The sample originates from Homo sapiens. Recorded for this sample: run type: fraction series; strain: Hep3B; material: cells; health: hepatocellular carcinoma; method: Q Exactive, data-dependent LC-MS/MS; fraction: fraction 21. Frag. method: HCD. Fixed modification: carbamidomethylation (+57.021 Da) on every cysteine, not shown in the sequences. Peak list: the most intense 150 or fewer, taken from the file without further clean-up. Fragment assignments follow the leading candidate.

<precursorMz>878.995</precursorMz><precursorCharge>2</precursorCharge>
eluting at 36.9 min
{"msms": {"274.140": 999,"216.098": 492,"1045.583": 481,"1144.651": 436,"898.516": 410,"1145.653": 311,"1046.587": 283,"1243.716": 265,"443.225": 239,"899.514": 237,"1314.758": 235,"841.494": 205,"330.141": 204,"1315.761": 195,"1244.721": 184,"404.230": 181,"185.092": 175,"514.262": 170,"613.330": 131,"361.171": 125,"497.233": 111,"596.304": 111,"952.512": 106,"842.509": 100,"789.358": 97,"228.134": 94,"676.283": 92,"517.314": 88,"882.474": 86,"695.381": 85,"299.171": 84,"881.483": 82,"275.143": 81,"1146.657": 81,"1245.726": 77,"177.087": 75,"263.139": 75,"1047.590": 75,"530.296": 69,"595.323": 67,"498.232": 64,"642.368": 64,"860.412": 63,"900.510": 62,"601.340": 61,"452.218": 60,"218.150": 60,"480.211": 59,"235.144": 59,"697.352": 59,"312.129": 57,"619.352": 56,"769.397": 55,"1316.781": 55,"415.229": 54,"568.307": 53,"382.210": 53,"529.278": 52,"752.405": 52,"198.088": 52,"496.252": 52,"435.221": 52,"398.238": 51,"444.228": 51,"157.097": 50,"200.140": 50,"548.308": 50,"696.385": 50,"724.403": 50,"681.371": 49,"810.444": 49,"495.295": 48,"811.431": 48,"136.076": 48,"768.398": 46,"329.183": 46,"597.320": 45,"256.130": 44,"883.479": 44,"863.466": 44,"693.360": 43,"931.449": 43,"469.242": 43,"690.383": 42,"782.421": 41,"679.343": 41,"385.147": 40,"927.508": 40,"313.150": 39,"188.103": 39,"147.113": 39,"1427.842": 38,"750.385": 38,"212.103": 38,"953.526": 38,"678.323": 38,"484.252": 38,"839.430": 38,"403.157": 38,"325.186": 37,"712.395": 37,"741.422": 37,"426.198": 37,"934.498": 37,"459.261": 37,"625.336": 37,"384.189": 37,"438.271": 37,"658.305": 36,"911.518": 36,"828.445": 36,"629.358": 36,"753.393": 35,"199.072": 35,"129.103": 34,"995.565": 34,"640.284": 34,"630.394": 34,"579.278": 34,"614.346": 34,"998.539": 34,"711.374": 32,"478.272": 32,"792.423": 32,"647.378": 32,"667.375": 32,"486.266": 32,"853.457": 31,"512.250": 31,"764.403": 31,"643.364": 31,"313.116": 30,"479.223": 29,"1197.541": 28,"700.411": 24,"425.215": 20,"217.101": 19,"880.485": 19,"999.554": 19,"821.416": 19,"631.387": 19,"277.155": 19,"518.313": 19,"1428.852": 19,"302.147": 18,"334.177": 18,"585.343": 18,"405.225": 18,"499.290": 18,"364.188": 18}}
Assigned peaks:
m/z 147.113: y1
m/z 218.150: y2
m/z 404.230: y3
m/z 517.314: y4
m/z 630.394: y5
m/z 841.494: y7
m/z 898.516: y8
m/z 1045.583: y9
m/z 1144.651: y10
m/z 1243.716: y11
m/z 1314.758: y12
m/z 1427.842: y13
m/z 216.098: b2
m/z 330.141: b3
m/z 443.225: b4
m/z 514.262: b5
m/z 613.330: b6
m/z 712.395: b7
m/z 129.103: y1-H2O
m/z 200.140: y2-H2O
m/z 881.483: y8-NH3
m/z 198.088: b2-H2O
m/z 199.072: b2-NH3
m/z 312.129: b3-H2O
m/z 313.116: b3-NH3
m/z 425.215: b4-H2O
m/z 426.198: b4-NH3
m/z 496.252: b5-H2O
m/z 497.233: b5-NH3
m/z 595.323: b6-H2O
m/z 596.304: b6-NH3
m/z 188.103: a2
m/z 302.147: a3
m/z 415.229: a4
m/z 486.266: a5
m/z 212.103: internal PN
m/z 228.134: internal NL
m/z 299.171: internal NLA
m/z 325.186: internal PNL
m/z 329.183: internal TNL
m/z 382.210: internal GPNL
m/z 398.238: internal NLAV
m/z 438.271: internal PNLL
m/z 217.101: b2 isotope
m/z 444.228: b4 isotope
m/z 498.232: b5-NH3 isotope
m/z 518.313: y4 isotope
m/z 899.514: y8 isotope
m/z 900.510: y8 2nd isotope
m/z 1046.587: y9 isotope
m/z 1047.590: y9 2nd isotope
m/z 1145.653: y10 isotope
m/z 1146.657: y10 2nd isotope
m/z 1244.721: y11 isotope
m/z 1245.726: y11 2nd isotope
m/z 1315.761: y12 isotope
m/z 1428.852: y13 isotope
Best candidate: NTNLAVVFGPNLLWAK (confidence 99%)
Mods: none; Chemical formula: C83H129N21O21; Monoisotopic mass: 1755.9672 Da; Share of listed intensity explained: 56%; Bond coverage: 13 of 15; Source protein: Rho GTPase-activating protein 1 (ARHGAP1, Q07960); Position in protein: 389-404; Taxon: Homo sapiens; Measured neutral mass: 1755.975 Da; Order not shown by the fragments: N1-T2, P10-N11